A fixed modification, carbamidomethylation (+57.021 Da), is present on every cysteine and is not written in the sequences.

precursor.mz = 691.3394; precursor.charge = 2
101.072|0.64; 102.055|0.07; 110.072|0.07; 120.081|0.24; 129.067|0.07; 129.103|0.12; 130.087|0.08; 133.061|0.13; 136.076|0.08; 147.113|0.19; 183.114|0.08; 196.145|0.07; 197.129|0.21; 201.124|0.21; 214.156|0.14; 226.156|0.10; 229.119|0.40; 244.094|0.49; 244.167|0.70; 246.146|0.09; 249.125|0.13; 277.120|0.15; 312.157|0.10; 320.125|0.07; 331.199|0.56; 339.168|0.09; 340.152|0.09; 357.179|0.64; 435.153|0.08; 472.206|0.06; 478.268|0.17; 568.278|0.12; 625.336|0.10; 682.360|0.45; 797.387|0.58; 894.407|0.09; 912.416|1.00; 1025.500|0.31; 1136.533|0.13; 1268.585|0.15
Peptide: IDQIDN[+0.9840]GFFSPK
Match probability: 99%
Modified residues: deamidation on N6
Monoisotopic mass: 1380.6561 Da
Precursor error: +5.9 ppm
Share of listed intensity explained: 85%
Bonds covered: 11 of 11
Organism: Homo sapiens
Fragment ions:
- 101.072: Imm-Q
- 120.081: Imm-F
- 129.103: y1-H2O
- 130.087: y1-NH3
- 147.113: y1
- 201.124: a2
- 226.156: y2-H2O
- 229.119: b2
- 244.094: int DQ
- 244.167: y2
- 320.125: int N[+0.9840]GF
- 331.199: y3
- 339.168: b3-H2O
- 340.152: b3-NH3
- 357.179: b3
- 435.153: int DN[+0.9840]GF
- 472.206: int DQID
- 478.268: y4
- 568.278: y10-H2O^2
- 625.336: y5
- 682.360: y6
- 797.387: y7
- 894.407: y8-H2O
- 912.416: y8
- 1025.500: y9
- 1136.533: y10-NH3
- 1268.585: y11

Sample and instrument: The sample derives from Homo sapiens. Conditions of this sample: clinical group: histologically normal; time: adult; material: liver; extract: basic reversed-phase peptide fractionation; method: basic reversed-phase fractionation, LTQ Orbitrap Velos; fraction: 04. Precursors were fragmented using HCD.